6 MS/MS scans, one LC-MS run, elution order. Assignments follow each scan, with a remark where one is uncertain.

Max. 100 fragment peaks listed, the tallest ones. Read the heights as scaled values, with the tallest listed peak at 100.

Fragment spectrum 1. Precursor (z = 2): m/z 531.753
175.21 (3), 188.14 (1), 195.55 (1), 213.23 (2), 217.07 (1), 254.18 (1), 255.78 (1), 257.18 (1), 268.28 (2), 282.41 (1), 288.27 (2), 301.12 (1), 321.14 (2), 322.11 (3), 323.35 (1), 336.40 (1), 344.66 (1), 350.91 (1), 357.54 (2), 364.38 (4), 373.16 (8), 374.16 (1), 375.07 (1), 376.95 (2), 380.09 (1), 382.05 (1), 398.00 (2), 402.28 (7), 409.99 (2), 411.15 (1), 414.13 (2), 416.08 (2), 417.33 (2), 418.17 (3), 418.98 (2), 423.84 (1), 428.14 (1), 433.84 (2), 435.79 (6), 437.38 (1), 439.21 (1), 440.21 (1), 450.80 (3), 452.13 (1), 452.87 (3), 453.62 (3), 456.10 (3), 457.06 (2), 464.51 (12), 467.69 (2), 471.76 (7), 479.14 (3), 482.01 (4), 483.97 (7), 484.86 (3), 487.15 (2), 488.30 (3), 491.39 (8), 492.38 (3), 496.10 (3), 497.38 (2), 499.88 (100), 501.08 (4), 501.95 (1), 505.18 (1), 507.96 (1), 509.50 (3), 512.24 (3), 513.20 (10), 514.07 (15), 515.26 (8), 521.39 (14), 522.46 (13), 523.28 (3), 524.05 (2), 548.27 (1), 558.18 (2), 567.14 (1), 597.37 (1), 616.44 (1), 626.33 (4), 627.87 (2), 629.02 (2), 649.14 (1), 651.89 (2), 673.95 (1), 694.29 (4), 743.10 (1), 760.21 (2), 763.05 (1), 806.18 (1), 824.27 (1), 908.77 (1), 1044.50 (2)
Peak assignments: none
Call: unassigned

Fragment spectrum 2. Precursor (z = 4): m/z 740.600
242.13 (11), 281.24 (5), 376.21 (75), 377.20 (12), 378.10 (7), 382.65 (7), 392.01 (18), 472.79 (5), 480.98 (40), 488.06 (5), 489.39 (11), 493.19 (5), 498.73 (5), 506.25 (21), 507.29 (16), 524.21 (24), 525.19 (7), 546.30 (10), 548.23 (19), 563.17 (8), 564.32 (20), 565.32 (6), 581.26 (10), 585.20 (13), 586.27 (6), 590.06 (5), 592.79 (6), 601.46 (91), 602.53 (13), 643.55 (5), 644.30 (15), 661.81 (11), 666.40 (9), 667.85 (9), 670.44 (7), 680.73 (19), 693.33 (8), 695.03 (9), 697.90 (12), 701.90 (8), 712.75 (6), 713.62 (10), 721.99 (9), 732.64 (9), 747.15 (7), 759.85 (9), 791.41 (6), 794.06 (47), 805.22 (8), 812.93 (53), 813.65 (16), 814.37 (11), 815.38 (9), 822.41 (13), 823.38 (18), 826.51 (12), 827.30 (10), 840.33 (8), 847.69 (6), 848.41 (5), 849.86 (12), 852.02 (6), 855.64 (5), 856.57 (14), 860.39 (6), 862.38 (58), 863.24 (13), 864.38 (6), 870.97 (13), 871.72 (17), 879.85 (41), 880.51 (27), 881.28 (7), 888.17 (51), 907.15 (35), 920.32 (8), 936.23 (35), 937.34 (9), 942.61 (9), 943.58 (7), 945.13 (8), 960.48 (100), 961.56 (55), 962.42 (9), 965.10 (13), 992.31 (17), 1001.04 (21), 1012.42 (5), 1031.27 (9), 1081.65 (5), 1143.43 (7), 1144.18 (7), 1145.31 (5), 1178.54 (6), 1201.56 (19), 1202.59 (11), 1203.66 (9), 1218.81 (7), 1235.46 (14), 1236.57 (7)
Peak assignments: none
Call: no reliable match

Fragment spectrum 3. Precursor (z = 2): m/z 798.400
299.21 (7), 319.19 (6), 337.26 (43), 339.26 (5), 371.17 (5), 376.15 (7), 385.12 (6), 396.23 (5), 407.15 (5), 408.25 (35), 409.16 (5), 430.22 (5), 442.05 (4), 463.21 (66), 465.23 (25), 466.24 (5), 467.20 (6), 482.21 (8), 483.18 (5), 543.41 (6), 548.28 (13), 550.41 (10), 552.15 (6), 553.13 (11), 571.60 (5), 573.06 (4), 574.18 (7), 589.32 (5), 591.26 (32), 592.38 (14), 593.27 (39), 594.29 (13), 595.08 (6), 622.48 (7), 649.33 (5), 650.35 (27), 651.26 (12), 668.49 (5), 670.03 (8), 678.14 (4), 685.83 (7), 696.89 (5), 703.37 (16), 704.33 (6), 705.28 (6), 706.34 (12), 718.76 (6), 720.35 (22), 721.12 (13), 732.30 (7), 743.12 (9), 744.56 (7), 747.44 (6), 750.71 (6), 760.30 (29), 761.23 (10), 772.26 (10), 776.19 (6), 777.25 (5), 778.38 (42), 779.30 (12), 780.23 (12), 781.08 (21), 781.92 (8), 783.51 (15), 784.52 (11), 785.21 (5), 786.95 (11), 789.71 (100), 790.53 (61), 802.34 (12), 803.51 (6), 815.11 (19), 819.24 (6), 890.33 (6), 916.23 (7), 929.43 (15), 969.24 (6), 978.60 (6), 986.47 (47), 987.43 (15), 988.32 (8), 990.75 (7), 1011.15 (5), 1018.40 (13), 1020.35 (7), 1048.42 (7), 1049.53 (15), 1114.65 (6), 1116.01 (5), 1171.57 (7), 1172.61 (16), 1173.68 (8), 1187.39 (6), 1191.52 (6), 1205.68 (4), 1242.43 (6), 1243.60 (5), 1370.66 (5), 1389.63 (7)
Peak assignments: y3 319.19 | b3-NH3 337.26 | y4 376.15 | b4-H2O 407.15 | b4-NH3 408.25 | b4-NH3 13C 409.16 | y5 463.21 | b5-NH3 or y9(2+) 465.23 | b5 482.21 | y6-NH3 574.18 | y6 591.26 | b6-NH3 593.27 | b6-NH3 13C 594.29 | b7-H2O 649.33 | b7-NH3 650.35 | b7-NH3 13C 651.26 | b8-NH3 778.38 | b8-NH3 13C 779.30 | precursor-H2O(2+) 789.71 | y9 929.43 | y10 986.47 | y11 1114.65 | y12 1171.57 | y14 1370.66
Call: QPQAGQGQPLQSGSGR (99%)
Elemental formula: C64H106N24O24
Monoisotopic mass: 1594.7812 Da
Explained intensity: 45%
Source protein: Filaggrin family member 2 (Flg2, A0AAA9WWH7)
Organism: Mus musculus

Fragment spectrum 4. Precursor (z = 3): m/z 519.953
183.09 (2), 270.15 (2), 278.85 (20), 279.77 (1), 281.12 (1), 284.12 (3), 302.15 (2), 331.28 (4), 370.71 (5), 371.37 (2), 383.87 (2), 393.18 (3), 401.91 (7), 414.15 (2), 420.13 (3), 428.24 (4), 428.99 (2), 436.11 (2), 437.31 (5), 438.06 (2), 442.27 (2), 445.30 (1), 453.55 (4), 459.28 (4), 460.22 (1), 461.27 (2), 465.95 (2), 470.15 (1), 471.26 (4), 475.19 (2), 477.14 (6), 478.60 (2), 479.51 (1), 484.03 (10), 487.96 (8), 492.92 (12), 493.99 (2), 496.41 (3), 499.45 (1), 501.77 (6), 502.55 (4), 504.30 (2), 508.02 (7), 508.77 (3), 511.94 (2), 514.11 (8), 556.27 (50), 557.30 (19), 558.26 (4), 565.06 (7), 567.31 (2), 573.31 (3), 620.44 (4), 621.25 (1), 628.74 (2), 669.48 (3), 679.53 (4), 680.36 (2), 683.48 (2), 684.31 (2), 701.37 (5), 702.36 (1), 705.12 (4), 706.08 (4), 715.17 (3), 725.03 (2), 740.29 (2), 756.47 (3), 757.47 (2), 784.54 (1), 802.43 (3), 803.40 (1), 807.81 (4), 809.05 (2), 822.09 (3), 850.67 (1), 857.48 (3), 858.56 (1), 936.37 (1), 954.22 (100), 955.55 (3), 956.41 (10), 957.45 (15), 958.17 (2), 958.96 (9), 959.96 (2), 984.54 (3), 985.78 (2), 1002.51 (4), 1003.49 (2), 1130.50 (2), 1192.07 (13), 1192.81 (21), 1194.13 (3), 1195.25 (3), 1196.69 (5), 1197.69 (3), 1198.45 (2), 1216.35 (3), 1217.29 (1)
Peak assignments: none
Call: unassigned

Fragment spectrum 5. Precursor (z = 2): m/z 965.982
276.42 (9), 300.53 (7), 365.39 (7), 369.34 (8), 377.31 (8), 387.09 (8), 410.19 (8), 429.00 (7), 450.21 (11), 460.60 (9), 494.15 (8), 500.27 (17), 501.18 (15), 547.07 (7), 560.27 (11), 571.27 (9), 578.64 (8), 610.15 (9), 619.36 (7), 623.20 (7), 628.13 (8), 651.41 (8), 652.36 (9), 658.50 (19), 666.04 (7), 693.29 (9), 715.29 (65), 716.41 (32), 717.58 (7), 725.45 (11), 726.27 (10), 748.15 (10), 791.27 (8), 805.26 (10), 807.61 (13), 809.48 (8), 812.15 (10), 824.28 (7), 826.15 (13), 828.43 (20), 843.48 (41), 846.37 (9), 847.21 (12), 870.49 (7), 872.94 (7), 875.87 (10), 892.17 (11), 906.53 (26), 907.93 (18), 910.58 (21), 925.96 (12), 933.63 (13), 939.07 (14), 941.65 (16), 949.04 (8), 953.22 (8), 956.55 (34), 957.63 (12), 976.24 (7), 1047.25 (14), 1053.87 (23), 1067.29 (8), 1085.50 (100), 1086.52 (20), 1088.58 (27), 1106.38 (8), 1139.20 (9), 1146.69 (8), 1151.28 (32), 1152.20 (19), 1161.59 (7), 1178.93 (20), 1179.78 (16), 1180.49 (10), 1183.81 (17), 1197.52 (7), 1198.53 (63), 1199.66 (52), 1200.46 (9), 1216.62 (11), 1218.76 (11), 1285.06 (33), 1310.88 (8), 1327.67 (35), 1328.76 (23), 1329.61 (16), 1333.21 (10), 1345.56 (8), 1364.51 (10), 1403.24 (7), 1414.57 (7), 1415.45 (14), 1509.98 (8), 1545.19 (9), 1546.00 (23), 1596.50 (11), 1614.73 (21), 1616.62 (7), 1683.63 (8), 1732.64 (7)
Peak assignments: none
Call: no reliable match

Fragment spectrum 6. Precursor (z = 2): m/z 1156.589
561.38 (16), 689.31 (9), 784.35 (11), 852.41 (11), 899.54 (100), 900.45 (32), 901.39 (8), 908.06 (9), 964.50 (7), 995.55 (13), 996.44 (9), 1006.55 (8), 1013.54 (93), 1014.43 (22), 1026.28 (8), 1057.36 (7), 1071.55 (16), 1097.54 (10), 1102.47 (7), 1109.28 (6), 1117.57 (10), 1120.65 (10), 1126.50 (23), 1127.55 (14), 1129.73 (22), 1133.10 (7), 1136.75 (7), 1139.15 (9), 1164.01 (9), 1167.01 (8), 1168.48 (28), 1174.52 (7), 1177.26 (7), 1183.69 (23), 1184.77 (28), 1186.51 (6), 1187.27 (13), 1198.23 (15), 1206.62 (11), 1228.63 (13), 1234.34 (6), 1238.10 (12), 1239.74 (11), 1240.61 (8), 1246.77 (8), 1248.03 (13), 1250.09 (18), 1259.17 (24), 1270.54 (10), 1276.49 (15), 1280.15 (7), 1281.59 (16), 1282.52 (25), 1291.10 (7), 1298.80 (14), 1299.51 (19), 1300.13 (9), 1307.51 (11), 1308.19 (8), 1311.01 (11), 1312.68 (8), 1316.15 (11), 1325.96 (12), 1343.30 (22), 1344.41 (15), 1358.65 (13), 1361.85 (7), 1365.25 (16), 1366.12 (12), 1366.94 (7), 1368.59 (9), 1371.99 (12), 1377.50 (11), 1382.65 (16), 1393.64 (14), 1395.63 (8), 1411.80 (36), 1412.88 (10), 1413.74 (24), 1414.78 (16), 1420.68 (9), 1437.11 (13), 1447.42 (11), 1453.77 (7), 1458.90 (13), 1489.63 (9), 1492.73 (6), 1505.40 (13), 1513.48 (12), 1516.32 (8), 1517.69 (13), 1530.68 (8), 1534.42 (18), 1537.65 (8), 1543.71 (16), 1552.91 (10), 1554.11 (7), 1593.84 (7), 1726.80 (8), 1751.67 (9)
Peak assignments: y5 561.38 | y6 689.31 | b8-H2O 784.35 | y8 899.54 | y8 13C 900.45 | y9-H2O 995.55 | y9 1013.54 | y9 13C 1014.43 | y11 1183.69 | b12 1186.51 | b13-H2O or y12-NH3 1281.59 | y12 1298.80 | b14-H2O 1395.63 | y13 1411.80 | y13 13C 1412.88 | b14 1413.74 | b14 13C 1414.78 | b15-H2O 1492.73 | y16 1726.80
Call: EANGITSEVLDGLNPIQTDLGR (90%)
Elemental formula: C97H162N28O37
Monoisotopic mass: 2311.1656 Da
Explained intensity: 33%
Source protein: Laminin subunit alpha-3 (Lama3, Q61789)
Organism: Mus musculus

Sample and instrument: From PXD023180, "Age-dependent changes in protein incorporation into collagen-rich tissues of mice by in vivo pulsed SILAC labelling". The sample was taken from Mus musculus. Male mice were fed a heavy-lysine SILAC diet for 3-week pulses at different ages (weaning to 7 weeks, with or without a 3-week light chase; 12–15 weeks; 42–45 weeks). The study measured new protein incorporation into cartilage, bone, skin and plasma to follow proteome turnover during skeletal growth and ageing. The proteins had been digested by trypsin. The method of fragmentation was CID. Fragments were measured at unit resolution, so match them within 0.5 m/z.